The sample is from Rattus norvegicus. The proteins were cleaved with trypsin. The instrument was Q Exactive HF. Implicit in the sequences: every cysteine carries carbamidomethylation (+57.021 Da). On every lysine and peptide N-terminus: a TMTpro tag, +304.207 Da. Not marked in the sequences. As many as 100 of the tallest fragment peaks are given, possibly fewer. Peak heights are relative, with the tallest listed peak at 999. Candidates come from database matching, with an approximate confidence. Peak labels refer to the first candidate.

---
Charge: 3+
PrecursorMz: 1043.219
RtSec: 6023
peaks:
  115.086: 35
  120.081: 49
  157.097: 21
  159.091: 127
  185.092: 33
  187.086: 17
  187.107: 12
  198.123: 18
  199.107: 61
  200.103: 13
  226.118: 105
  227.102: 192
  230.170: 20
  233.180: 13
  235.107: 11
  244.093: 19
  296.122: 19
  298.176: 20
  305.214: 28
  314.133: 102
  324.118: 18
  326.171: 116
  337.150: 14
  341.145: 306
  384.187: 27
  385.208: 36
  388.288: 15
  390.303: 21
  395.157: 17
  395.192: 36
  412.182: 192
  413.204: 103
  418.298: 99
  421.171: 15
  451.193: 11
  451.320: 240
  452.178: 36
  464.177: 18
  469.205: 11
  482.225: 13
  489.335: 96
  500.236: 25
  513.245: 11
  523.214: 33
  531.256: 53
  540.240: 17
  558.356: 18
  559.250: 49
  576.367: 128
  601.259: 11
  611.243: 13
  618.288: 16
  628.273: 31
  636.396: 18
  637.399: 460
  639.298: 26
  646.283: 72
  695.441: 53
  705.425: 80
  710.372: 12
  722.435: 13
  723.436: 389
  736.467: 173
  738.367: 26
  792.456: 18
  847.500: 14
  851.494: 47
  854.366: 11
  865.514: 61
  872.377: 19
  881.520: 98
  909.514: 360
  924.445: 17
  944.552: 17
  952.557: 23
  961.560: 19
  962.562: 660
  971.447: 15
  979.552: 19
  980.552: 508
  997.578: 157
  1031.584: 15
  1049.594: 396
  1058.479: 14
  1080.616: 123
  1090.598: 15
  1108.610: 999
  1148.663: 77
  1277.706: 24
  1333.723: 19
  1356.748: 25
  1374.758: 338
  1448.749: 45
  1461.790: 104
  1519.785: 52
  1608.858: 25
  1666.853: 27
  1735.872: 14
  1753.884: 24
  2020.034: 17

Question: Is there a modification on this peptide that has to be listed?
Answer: No, nothing to report.

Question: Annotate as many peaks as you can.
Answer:
b7 1108.610
y5 962.562
b6 980.552
y2 637.399
y6 1049.594
b4 723.436
b5 909.514
y9 1374.758
int. PQD 341.145
y1 451.320
int. PE 227.102
int. PQDA 412.182
y3 736.467
b3 576.367
imm. W 159.091
a7 1080.616
int. PEV 326.171
int. QP 226.118
y10 1461.790
int. SPEV 413.204
int. SPE 314.133
b1 418.298
a5 881.520
b2 489.335
b4-H2O 705.425
y7 1148.663
int. PQDAFS 646.283
y4 865.514
int. PE-CO 199.107
a4 695.441
b11 1519.785
int. PQDAF 559.250
imm. F 120.081
b10 1448.749
int. SP 185.092
tag ion 305.214
b12 1666.853
int. PEVSPE 639.298
y9-H2O 1356.748
y11 1608.858
y8 1277.706
b13 1753.884
a6 952.557
int. SP-CO 157.097
a1 390.303
int. SPE-H2O 296.122
int. QD 244.093
b9 1333.723
int. QP-CO 198.123
b3-H2O 558.356
y15 2020.034
y5-H2O 944.552
y6-H2O 1031.584
int. DAFS 421.171
b7-H2O 1090.598
b13-H2O 1735.872
y4-H2O 847.500
int. AQ 200.103
int. VS 187.107
int. QPQD 469.205
int. SF 235.107

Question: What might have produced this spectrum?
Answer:
#1 LASFWAQPQDAFSPEVSPEVWK, 99%

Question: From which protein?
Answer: Acylglycerol kinase, mitochondrial (Agk, D3Z9L0), residues 351 to 372.

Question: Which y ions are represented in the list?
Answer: y1, y2, y3, y4, y5, y6, y7, y8, y9, y10, y11 and y15.